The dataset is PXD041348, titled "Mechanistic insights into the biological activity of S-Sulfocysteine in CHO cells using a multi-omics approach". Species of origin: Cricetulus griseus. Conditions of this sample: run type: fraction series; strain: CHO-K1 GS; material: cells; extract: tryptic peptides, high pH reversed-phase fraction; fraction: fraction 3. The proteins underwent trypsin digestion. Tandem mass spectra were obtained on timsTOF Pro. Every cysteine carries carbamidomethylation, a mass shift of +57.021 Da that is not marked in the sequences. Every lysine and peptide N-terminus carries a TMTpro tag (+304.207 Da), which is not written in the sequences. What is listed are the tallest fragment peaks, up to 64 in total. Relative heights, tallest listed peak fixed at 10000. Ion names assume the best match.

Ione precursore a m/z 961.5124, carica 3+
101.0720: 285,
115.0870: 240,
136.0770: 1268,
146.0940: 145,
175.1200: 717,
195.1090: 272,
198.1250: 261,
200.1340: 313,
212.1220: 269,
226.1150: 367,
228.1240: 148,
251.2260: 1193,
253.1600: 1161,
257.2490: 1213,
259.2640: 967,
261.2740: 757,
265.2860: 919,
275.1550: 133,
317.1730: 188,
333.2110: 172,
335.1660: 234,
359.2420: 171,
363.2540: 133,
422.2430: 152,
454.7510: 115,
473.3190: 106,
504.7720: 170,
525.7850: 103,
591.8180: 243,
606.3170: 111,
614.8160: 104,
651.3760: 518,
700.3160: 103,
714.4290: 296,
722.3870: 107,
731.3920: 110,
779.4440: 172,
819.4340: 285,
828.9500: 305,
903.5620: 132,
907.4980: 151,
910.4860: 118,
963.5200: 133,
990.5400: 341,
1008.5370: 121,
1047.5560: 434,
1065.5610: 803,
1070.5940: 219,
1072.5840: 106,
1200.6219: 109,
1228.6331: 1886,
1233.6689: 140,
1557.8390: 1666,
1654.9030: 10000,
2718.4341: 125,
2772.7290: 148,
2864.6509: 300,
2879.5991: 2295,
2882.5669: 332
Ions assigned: [(175.12, "y1"), (359.24, "y3"), (714.43, "y6"), (1070.59, "y9"), (1233.67, "y10"), (1557.84, "y13"), (1654.90, "y14"), (651.38, "b3"), (779.44, "b4"), (907.50, "b5"), (1008.54, "b6"), (1065.56, "b7"), (1228.63, "b8"), (722.39, "y12-NH3++"), (819.43, "y14-NH3++"), (990.54, "b6-H2O"), (1047.56, "b7-H2O"), (422.24, "PPQV internal"), (101.07, "imm Q"), (136.08, "imm Y")]
Candidates, best first:
1. FAQQQTGYPPQVYDQINQIAIR	0.99
Modified residues: only the fixed ones; Formula: C124[13C]7H201N33[15N]2O38; Calculated monoisotopic mass: 2881.5047 Da; Error: +3.7 ppm; Explained intensity: 58%; Bond coverage: 12 of 21; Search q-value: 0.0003; Neutral mass: 2881.515 Da